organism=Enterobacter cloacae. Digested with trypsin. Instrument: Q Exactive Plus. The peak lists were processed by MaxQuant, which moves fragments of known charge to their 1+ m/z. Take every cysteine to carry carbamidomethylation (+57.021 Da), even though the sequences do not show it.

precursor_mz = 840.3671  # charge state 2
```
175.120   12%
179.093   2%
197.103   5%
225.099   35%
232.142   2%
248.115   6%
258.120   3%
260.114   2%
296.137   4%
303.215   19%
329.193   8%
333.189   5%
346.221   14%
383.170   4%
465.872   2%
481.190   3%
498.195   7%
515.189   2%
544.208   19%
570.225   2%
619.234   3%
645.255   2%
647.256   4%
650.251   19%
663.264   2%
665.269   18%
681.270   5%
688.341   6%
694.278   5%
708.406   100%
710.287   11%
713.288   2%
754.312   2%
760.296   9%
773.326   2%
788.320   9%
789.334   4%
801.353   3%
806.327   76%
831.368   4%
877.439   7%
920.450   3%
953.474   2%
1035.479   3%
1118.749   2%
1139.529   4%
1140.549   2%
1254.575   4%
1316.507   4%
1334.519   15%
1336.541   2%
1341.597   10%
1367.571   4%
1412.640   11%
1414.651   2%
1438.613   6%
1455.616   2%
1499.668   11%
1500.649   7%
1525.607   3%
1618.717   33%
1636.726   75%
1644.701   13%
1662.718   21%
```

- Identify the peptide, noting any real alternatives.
  HSASDFDTQTEDK[Carbamyl]R
Confidence in the match: 90%

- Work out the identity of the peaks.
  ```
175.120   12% [y1]
179.093   2% [unknown]
197.103   5% [a2]
225.099   35% [b2]
232.142   2% [unknown]
248.115   6% [unknown]
258.120   3% [unknown]
260.114   2% [unknown]
296.137   4% [b3]
303.215   19% [unknown]
329.193   8% [y2-NH3]
333.189   5% [unknown]
346.221   14% [y2]
383.170   4% [b4]
465.872   2% [unknown]
481.190   3% [unknown]
498.195   7% [b5]
515.189   2% [unknown]
544.208   19% [unknown]
570.225   2% [unknown]
619.234   3% [unknown]
645.255   2% [unknown]
647.256   4% [unknown]
650.251   19% [unknown]
663.264   2% [unknown]
665.269   18% [unknown]
681.270   5% [unknown]
688.341   6% [unknown]
694.278   5% [unknown]
708.406   100% [unknown]
710.287   11% [unknown]
713.288   2% [unknown]
754.312   2% [unknown]
760.296   9% [b7]
773.326   2% [unknown]
788.320   9% [unknown]
789.334   4% [unknown]
801.353   3% [unknown]
806.327   76% [unknown]
831.368   4% [prec-H2O²⁺]
877.439   7% [unknown]
920.450   3% [y7]
953.474   2% [unknown]
1035.479   3% [y8]
1118.749   2% [unknown]
1139.529   4% [unknown]
1140.549   2% [unknown]
1254.575   4% [unknown]
1316.507   4% [b12-H2O]
1334.519   15% [b12]
1336.541   2% [unknown]
1341.597   10% [unknown]
1367.571   4% [y11-NH3]
1412.640   11% [unknown]
1414.651   2% [unknown]
1438.613   6% [y12-NH3]
1455.616   2% [unknown]
1499.668   11% [unknown]
1500.649   7% [unknown]
1525.607   3% [unknown]
1618.717   33% [unknown]
1636.726   75% [unknown]
1644.701   13% [unknown]
1662.718   21% [unknown]
```